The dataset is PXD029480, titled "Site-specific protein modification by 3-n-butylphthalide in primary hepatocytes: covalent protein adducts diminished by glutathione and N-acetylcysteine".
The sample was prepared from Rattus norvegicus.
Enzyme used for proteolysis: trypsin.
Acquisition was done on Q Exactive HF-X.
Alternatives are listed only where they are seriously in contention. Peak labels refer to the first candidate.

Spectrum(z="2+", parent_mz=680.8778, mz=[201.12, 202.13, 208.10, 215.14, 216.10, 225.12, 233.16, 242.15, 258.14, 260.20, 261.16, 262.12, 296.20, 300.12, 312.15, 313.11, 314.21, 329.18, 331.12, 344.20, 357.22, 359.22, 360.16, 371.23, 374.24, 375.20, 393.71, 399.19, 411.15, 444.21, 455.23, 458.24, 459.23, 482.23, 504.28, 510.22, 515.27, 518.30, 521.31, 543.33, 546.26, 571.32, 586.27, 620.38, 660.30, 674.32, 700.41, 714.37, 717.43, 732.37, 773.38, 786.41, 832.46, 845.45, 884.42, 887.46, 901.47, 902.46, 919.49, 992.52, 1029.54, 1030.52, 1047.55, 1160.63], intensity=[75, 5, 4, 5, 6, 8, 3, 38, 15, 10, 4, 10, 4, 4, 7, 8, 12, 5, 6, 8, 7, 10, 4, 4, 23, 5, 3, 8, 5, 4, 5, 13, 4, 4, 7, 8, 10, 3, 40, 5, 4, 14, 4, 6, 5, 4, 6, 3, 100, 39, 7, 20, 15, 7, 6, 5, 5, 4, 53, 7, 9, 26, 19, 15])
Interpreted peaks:
- 260.20: y2
- 374.24: y3
- 521.31: y4
- 620.38: y5
- 717.43: y6
- 359.22: y6^2
- 832.46: y7
- 919.49: y8
- 1047.55: y9
- 1160.63: y10
- 201.12: b2
- 314.21: b3
- 357.22: y3-NH3
- 504.28: y4-NH3
- 700.41: y6-NH3
- 901.47: y8-H2O
- 902.46: y8-NH3
- 1029.54: y9-H2O
- 1030.52: y9-NH3
- 515.27: y9-H2O^2
- 296.20: b3-H2O
- 216.10: internal QS
- 242.15: internal IQ
- 262.12: internal FN
- 300.12: internal SDP
- 344.20: internal PVF
- 399.19: internal SDPV
- 444.21: internal IQSD
- 458.24: internal PVFN
First choice: SIIQSDPVFNLK
Est. probability: 99%
Modifications: none | Elemental formula: C62H101N15O19 | Bond coverage: 9 of 11 | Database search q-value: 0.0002 | Source protein: Peroxisomal acyl-coenzyme A oxidase 2 (Acox2, P97562) | Position in protein: 55-66 | Organism: Rattus norvegicus | Neutral mass: 1359.741 Da | Peptide ends: one end was not made by the enzyme | Order not fixed by the main ion series: S1-I2, L11-K12